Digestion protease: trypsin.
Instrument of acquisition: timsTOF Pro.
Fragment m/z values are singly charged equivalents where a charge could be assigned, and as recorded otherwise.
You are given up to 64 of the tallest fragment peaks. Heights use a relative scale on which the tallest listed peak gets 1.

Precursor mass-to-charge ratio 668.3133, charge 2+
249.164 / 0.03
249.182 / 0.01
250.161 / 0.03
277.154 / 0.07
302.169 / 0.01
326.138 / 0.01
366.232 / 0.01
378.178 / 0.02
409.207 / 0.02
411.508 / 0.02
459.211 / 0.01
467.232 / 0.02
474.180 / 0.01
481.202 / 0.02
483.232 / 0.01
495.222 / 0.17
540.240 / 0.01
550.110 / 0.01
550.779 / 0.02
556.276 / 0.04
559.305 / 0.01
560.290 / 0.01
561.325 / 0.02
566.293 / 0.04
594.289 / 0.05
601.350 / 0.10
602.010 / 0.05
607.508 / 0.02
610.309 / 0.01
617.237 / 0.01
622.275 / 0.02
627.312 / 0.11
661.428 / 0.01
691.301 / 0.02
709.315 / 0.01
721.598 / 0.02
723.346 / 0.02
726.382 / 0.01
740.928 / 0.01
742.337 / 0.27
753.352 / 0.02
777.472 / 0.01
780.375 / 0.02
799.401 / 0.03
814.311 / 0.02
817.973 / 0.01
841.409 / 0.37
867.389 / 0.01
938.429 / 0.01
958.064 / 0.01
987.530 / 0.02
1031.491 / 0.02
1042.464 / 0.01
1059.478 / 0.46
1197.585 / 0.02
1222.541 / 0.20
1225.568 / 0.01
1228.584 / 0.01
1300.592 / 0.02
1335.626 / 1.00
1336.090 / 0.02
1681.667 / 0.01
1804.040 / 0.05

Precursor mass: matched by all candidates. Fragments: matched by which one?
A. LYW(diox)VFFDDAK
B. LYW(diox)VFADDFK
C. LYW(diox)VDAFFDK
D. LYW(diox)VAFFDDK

Candidate C. b and y ion matches: 7 for A, 9 for B, 11 for C and 7 for D.

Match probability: 90%
Matched peaks:
mz,ion
277.15,b2
409.21,y3
467.23,a3
495.22,b3
556.28,y4
566.29,a4
594.29,b4
627.31,y5
691.30,b5-H2O
709.32,b5
742.34,y6
841.41,y7
1059.48,y8
1222.54,y9
1335.63,p